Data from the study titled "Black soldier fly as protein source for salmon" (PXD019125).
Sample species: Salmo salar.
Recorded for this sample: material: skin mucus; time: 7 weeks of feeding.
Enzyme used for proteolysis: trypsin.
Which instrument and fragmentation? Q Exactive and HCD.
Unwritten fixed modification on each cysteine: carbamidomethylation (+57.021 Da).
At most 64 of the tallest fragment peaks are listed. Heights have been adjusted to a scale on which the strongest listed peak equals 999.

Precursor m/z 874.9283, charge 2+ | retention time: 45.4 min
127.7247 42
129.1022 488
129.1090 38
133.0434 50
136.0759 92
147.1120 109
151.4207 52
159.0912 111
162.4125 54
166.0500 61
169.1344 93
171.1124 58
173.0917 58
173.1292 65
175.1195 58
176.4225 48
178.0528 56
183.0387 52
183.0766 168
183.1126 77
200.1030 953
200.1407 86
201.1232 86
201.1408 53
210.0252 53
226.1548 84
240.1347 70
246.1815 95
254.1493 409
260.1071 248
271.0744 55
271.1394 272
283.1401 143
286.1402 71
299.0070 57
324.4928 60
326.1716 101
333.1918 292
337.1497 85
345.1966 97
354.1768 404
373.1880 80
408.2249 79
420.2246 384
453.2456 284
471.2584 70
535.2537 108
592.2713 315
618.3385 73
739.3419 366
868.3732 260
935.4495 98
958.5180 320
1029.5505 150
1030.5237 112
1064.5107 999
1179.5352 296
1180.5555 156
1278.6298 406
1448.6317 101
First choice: AQATVVDPVEFGN(+0.98)SWK (prob. 99%)
Calculated mass: 1747.8417 Da; Precursor mass error: +0.2 ppm; Matched intensity: 61%; Bond coverage: 12 of 15; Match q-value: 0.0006; Taxon: Salmo salar; Observed mass: 1747.842 Da; Residues whose order the peaks leave open: A1-Q2, T4-V5, P8-V9
Ion assignments: 147.1120 = y1, 333.1918 = y2, 420.2246 = y3, 535.2537 = y4, 592.2713 = y5, 739.3419 = y6, 868.3732 = y7, 1064.5107 = y9, 1179.5352 = y10, 200.1030 = b2, 271.1394 = b3, 471.2584 = b5, 129.1022 = y1-H2O, 183.0766 = b2-NH3, 354.1768 = b4-H2O, 453.2456 = b5-H2O, 173.0917 = int AT, 173.1292 = int TV-CO, 183.1126 = int TV-H2O, 201.1232 = int TV, 326.1716 = int PVE, 159.0912 = imm(W)